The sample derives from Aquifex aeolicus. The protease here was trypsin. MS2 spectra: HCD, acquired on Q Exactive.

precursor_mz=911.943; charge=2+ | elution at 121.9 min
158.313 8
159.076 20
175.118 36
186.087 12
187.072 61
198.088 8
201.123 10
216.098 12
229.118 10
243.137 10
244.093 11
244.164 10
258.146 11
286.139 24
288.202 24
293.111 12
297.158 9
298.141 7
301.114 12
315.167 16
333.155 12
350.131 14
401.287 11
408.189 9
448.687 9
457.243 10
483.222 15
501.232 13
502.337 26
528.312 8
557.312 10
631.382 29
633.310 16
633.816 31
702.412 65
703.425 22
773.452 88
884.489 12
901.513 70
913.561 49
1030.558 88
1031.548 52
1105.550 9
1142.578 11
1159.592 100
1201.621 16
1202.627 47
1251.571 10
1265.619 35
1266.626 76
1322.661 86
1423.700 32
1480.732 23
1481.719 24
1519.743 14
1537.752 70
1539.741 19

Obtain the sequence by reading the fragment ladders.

The precursor sits at m/z 911.943 with charge 2+, so the neutral mass is 1821.871 Da.

From a start of water plus a proton (19.018), the y ions read from the C-terminal end:
y1 175.118: +156.100 = R
y2 288.202: +113.084 = L/I
y3 401.287: +113.085 = L/I
y4 502.337: +101.050 = T
y5 631.382: +129.045 = E
y6 702.412: +71.030 = A
y7 773.452: +71.040 = A
y8 901.513: +128.061 = Q
y9 1030.558: +129.045 = E
y10 1159.592: +129.034 = E
y11 1322.661: +163.069 = Y
y12 1423.700: +101.039 = T
y13 1480.732: +57.032 = G
y14 1537.752: +57.020 = G
From: last y ion; to: whole peptide (MH+); difference: 285.13 = tentatively E + R, order unknown

The b-ion series, read from the N-terminus, with a start of 1.007 (one proton):
b 187.072: +186.065 = tentatively W, or A + D, or E + G, order unknown
b 286.139: +99.067 = V
b 501.232: +215.093 = tentatively N + T, or Q + S, order unknown

The steps fix <186.065>VGGTYEEQAAETLLR, where a mass stands for residues that they leave open. I and L are not distinguished.

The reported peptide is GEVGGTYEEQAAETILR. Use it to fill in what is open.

- GE: calculated 186.064, observed 186.065
The whole peptide comes to 1821.874 Da, against 1821.871 measured.

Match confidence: very strong
Peak assignments:
m/z 1159.592: y10
m/z 1030.558: y9
m/z 773.452: y7
m/z 1322.661: y11
m/z 1537.752: y14
m/z 901.513: y8
m/z 702.412: y6
m/z 187.072: b2
m/z 175.118: y1
m/z 1423.700: y12
m/z 631.382: y5
m/z 502.337: y4
m/z 288.202: y2
m/z 286.139: b3
m/z 1480.732: y13
m/z 159.076: a2
m/z 315.167: int VGGT
m/z 483.222: b6-H2O
m/z 1519.743: y14-H2O
m/z 501.232: b6
m/z 293.111: int YE
m/z 884.489: y8-NH3
m/z 216.098: int GGT
m/z 258.146: a3
m/z 1142.578: y10-NH3
m/z 401.287: y3
m/z 229.118: int EV
m/z 201.123: int EV-CO
m/z 198.088: int GGT-H2O